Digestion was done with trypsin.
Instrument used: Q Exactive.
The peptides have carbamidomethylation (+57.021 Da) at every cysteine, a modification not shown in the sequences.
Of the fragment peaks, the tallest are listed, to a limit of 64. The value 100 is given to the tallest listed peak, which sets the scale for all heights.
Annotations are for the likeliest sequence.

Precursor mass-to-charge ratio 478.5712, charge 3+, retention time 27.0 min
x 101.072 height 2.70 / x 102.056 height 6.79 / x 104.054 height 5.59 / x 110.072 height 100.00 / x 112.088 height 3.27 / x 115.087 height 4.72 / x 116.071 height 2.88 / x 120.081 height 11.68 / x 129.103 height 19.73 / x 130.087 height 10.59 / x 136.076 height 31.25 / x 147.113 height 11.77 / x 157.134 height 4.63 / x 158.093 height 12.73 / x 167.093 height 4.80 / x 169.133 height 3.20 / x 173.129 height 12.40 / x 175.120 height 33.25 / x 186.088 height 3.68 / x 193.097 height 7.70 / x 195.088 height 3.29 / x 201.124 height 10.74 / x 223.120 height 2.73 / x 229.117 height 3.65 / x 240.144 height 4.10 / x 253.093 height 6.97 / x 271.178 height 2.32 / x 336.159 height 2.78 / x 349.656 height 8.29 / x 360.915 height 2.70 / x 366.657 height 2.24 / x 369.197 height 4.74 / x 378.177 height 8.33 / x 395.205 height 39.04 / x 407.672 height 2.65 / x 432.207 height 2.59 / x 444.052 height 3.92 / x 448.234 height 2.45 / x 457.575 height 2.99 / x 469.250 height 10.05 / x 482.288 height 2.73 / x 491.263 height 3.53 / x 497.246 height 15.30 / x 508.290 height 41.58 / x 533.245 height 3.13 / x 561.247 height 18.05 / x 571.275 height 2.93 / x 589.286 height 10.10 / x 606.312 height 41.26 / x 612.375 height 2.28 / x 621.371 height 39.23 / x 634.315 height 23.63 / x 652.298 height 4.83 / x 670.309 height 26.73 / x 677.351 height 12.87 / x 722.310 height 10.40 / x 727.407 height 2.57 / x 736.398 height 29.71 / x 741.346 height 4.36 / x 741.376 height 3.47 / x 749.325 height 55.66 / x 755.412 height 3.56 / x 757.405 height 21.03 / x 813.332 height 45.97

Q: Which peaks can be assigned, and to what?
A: 175.120 is y1; 395.205 is y3; 508.290 is y4; 621.371 is y5; 736.398 is y6; 432.207 is b3; 561.247 is b4; 349.656 is b5++; 813.332 is b6; 158.093 is y1-NH3; 378.177 is y3-NH3; 491.263 is y4-NH3; 240.144 is b2-CH4SO; 497.246 is b4-CH4SO; 201.124 is DL-CO internal; 229.117 is DL internal; 253.093 is HD internal; 101.072 is imm Q; 102.056 is imm E; 104.054 is imm M; 110.072 is imm H; 112.088 is imm R-NH3; 136.076 is imm Y

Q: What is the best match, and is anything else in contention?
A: M[Oxidation]RQEHDLLGYR - 99%